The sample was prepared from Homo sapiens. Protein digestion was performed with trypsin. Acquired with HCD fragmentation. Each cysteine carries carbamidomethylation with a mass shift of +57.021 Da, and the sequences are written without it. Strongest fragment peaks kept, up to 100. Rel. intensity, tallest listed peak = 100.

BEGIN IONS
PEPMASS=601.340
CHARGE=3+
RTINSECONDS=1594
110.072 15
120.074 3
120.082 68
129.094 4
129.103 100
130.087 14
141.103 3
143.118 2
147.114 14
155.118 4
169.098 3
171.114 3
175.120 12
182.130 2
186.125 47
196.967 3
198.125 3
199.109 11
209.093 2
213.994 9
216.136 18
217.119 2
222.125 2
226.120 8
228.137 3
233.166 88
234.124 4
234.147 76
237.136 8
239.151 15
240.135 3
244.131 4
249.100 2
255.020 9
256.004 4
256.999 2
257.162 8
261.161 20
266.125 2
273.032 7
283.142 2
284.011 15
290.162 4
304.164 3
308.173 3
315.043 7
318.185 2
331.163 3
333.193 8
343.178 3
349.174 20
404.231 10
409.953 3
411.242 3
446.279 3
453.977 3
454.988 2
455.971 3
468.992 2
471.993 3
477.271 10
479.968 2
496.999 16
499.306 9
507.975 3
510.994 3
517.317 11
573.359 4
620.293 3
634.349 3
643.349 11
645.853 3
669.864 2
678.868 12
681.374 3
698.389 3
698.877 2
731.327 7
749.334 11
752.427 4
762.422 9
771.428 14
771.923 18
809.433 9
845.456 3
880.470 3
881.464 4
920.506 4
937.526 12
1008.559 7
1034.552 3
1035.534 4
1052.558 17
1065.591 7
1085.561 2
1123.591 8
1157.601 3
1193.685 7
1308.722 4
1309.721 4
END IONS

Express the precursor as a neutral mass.
Computed: 1800.998 Da. Method: (m/z − 1.00728) × 3.

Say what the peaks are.
129.103: y1-H2O | 233.166: a2 | 234.147: y2 | 120.082: F immonium | 186.125: GK internal | 349.174: y3 | 261.161: b2 | 216.136: y2-H2O | 771.923: y14 2+ isotope | 147.114: y1 | 130.087: y1-NH3 | 771.428: y14 2+ | 678.868: y12 2+ | 517.317: b5 | 643.349: y11 2+ | 477.271: y4 | 404.231: FGKA internal | 499.306: b5-H2O | 762.422: y14-H2O 2+ | 333.193: FGK internal | 257.162: QK internal | 1309.721: b12-NH3 isotope | 1308.722: b12-NH3 | 244.131: KD internal | 446.279: b4 | 681.374: PLRENA internal | 169.098: AP internal | 634.349: y11-H2O 2+ | 331.163: y3-H2O | 141.103: AP-CO internal | 669.864: y12-H2O 2+ | 318.185: b3 | 217.119: y2-NH3

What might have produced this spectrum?
LFGKAPLRENAQKDSK, probability 0.99

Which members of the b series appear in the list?
b2, b3, b4 and b5.

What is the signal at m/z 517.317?
m/z 517.317 corresponds to b5, i.e. the first 5 residues (LFGKA), charge 1+.

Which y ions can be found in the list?
y1, y2, y3, y4, y11, y12 and y14.